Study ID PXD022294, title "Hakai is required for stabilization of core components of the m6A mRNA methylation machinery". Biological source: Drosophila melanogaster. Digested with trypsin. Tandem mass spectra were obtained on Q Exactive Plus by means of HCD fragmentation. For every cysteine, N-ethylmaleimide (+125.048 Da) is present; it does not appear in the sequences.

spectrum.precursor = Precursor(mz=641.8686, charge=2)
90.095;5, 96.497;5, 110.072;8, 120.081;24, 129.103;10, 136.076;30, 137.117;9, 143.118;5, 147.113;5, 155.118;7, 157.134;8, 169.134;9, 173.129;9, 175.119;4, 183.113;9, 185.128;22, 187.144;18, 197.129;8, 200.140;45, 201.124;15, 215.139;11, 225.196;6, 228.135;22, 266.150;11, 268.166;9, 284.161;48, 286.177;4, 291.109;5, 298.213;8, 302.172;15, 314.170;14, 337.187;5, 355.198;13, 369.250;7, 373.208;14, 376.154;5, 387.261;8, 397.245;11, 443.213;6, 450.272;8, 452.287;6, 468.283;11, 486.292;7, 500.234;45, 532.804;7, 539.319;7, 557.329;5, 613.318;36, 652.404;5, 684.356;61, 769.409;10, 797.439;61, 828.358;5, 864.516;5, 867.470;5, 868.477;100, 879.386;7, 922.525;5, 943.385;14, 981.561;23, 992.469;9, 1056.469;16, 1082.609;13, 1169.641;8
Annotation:
185.128,y1+
314.170,y2+
443.213,y3+
500.234,y4+
613.318,y5+
684.356,y6+
797.439,y7+
868.477,y8+
981.561,y9+
1082.609,y10+
1169.641,y11+
201.124,b2+
302.172,b3+
486.292,b5+
532.804,y10-H2O++
183.113,b2-H2O+
284.161,b3-H2O+
397.245,b4-H2O+
468.283,b5-H2O+
652.404,b7-H2O+
173.129,a2+
187.144,internal TI-CO
197.129,internal TI-H2O
215.139,internal TI
268.166,internal TIA-H2O
286.177,internal TIA
298.213,internal IAL
369.250,internal IALA
373.208,internal STIA
Candidates:
1) LSTIALALGEER(+10.01) 99%
PTMs: a heavy SILAC label on R12
Chemical formula: C49[13C]6H97N11[15N]4O19
Calculated monoisotopic mass: 1281.7168 Da
Share of listed intensity explained: 63%
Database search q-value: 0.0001
Source protein: Serine/threonine-protein phosphatase PP2A 65 kDa regulatory subunit (Pp2A-29B, P36179)
Protein's organism: Drosophila melanogaster
Residues whose order the peaks leave open: none